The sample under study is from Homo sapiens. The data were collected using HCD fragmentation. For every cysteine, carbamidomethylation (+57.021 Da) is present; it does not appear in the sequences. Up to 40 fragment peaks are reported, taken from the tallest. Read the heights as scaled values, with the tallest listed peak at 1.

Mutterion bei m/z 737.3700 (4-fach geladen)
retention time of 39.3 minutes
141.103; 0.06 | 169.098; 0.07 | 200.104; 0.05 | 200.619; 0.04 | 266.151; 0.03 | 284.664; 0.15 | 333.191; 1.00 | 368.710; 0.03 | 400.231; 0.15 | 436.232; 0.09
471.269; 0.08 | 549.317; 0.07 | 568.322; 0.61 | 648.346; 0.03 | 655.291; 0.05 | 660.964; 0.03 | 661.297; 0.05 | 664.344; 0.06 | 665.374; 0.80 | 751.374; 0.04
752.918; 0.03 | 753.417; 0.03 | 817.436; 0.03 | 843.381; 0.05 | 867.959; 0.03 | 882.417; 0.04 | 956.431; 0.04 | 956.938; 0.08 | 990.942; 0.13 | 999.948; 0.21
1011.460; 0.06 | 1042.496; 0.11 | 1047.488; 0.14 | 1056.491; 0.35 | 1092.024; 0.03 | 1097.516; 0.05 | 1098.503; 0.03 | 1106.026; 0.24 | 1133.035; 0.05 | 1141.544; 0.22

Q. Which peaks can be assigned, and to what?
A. 400.23 is y4, 200.62 is y4++, 471.27 is y5 +A, 568.32 is y6 +P, 284.66 is y6++, 665.37 is y7 +P, 333.19 is y7++, 368.71 is y8++ +A, 752.92 is y15++, 817.44 is y16++ +E, 867.96 is y17++ +T, 200.10 is b2 +AQ, 436.23 is b4 +VH, 549.32 is b5 +L, 664.34 is b6 +D, 751.37 is b7 +S, 882.42 is b8 +M, 1011.46 is b9 +E, 843.38 is b15++, 956.43 is b17++ +PE, 999.95 is b18++ +S, 1056.49 is b19++ +L, 1106.03 is b20++ +V, 1141.54 is b21++ +A, 648.35 is y7-NH3, 990.94 is b18-H2O++, 1047.49 is b19-H2O++, 1097.52 is b20-NH3++, 1133.04 is b21-NH3++, 141.10 is int. AP-CO, 169.10 is int. AP, 266.15 is int. APP, 753.42 is y15++ M+1

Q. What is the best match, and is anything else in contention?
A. AQVHLDSMESNTESRPESLVAPPAPAGR
Match probability: 99%

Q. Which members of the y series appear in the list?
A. y4, y5, y6, y7, y8, y15, y16 and y17.

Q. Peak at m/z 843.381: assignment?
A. The annotation at m/z 843.381 is b15++, which stands for the first 15 residues (AQVHLDSMESNTESR), charge 2+.

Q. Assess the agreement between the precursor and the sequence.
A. Theoretical m/z = 737.3648, thus error = +7.0 ppm.